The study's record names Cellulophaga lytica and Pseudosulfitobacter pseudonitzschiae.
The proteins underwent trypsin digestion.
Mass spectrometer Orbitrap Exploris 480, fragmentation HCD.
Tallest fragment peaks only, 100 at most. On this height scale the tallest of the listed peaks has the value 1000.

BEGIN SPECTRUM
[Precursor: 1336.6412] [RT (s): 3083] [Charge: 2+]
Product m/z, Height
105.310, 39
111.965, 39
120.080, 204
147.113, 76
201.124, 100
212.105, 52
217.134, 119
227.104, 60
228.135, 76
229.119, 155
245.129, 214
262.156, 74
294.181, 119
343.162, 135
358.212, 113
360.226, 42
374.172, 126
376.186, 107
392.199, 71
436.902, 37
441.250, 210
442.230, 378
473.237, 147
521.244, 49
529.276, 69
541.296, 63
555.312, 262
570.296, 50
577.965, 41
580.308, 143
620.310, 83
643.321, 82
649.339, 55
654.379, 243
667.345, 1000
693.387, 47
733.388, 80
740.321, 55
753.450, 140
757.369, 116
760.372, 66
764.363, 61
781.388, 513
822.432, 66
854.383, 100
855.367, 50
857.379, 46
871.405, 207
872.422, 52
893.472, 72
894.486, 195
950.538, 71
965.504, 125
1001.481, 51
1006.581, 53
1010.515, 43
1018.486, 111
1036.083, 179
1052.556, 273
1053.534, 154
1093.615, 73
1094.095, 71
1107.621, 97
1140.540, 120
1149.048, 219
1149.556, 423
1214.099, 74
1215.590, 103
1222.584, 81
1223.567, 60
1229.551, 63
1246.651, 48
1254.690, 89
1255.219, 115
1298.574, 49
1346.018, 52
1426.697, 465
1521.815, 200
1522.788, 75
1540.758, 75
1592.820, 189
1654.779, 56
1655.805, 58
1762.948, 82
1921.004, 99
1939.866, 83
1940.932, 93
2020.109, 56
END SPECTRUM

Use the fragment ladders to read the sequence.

From precursor m/z 1336.6412 and charge 2+, the neutral mass comes to 2671.268 Da.

y series from the C-terminal end, starting value H2O + H+ (19.018):
y1 147.113: +128.095 = K
y2 294.181: +147.068 = F
y3 441.250: +147.069 = F
y4 570.296: +129.046 = E
y5 667.345: +97.049 = P
y6 781.388: +114.043 = N
y7 894.486: +113.098 = L/I
y8 965.504: +71.018 = A
y9 1052.556: +87.052 = S
y? 1426.697: +374.141 = a gap that this step does not resolve
y? 1540.758: +114.061 = N
Between the last y ion and the whole peptide (MH+): 1131.52 = a gap that this step does not resolve

b fragments, read from the N-terminus, starting with one proton (1.007):
b2 229.119: +228.112 = possibly D + L/I, or E + V, or M + P
b3 376.186: +147.067 = F
b4 473.237: +97.051 = P
b5 620.310: +147.073 = F
b6 733.388: +113.078 = L/I
b? 1018.486: +285.098 = a gap that this step does not resolve

From b 1018.486, y 1540.758 and the neutral mass: 114.04 = N

These steps get as far as (228.112 Da)FPFL(285.098 Da)NN(374.141 Da)SALNPEFFK, leaving the gaps open. Read L as L or I.

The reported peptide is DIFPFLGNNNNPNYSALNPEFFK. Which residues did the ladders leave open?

DI weighs 228.111, for the gap of 228.112.
GNN weighs 285.107, for the gap of 285.098.
PNY weighs 374.159, for the gap of 374.141.
The peptide's calculated mass is 2671.271 Da.

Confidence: 99%
Identified fragments: 147.113 y1, 294.181 y2, 441.250 y3, 570.296 y4, 667.345 y5, 781.388 y6, 894.486 y7, 965.504 y8, 1052.556 y9, 1215.590 y10, 1426.697 y12, 1540.758 y13, 1654.779 y14, 1939.866 y17, 1149.048 y20²⁺, 1222.584 y21²⁺, 229.119 b2, 376.186 b3, 473.237 b4, 620.310 b5, 733.388 b6, 1018.486 b9, 649.339 y5-H2O, 764.363 y6-NH3, 1140.540 y20-NH3²⁺, 1001.481 b9-NH3, 1229.551 b11-NH3, 201.124 a2, 217.134 internal FP-CO, 227.104 internal PE, 245.129 internal FP, 358.212 internal IFP, 374.172 internal PEF, 392.199 internal FPF, 529.276 internal PFLGN, 643.321 internal PFLGNN, 120.080 immonium F, 1149.556 y20²⁺ M+1
Likely also present: NIDVIVVGTGLAGGSAAATLAELGYNVK (2+), giving 228.135 b2, 343.162 b3, 360.226 y3, 442.230 b4, 555.312 b5, 580.308 y5, 654.379 b6, 693.387 y6, 753.450 b7, 822.432 y7, 893.472 y8, 1592.820 y17, 1921.004 y21